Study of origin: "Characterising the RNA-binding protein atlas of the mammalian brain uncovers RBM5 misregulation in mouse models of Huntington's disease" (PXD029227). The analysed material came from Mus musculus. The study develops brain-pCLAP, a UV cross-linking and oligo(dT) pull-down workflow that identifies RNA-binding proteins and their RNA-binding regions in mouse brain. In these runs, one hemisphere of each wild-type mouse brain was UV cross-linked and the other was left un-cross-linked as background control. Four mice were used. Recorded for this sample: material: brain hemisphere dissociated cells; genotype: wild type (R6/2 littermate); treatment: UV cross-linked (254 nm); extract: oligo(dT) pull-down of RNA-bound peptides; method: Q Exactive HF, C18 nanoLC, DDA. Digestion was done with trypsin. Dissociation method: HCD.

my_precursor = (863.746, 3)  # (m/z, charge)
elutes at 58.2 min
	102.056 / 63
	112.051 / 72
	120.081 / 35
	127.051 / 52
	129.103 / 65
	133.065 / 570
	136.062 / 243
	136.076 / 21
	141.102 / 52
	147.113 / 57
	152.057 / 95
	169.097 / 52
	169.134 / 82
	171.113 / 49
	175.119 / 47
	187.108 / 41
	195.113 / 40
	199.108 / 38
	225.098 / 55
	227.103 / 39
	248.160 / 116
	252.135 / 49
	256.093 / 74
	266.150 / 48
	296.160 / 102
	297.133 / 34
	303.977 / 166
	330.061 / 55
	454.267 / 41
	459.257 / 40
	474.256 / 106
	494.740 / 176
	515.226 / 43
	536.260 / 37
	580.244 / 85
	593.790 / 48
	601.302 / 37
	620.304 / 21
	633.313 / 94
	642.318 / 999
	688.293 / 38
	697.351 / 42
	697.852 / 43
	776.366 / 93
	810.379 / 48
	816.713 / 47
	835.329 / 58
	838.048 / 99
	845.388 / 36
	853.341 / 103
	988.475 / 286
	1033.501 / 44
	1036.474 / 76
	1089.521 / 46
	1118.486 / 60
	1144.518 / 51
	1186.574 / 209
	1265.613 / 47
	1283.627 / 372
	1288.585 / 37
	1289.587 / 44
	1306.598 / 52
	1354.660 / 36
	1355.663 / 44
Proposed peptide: GSEPATYM[Oxidation]PVSVAPPTPAW[Dioxidation]QPETK - 35%
Peak annotations: {"102.056": "immonium E", "127.051": "b(2)-H2O", "129.103": "y(1)-H2O", "136.076": "immonium Y", "141.102": "int. PA-CO", "147.113": "y(1)", "169.097": "int. PA", "171.113": "int. VA", "187.108": "int. VS", "195.113": "int. PP", "199.108": "int. PT", "227.103": "int. EP", "248.160": "y(2)", "256.093": "b(3)-H2O", "266.150": "int. APP", "296.160": "int. PPT", "454.267": "int. PVSVA", "474.256": "y(4)", "494.740": "y(8)^2", "515.226": "int. PAW[Dioxidation]Q", "536.260": "y(9)-H2O^2", "580.244": "int. PATYM[Oxidation]", "593.790": "y(10)^2", "633.313": "y(11)-H2O^2", "642.318": "y(11)^2", "688.293": "b(7)-H2O", "835.329": "b(8)-H2O", "853.341": "b(8)", "988.475": "y(8)", "1089.521": "y(9)", "1118.486": "b(11)-H2O", "1186.574": "y(10)", "1265.613": "y(11)-H2O", "1283.627": "y(11)", "1288.585": "b(13)-H2O", "1289.587": "b(13)-H2O isotope", "1306.598": "b(13)", "1354.660": "y(12)", "1355.663": "y(12) isotope"}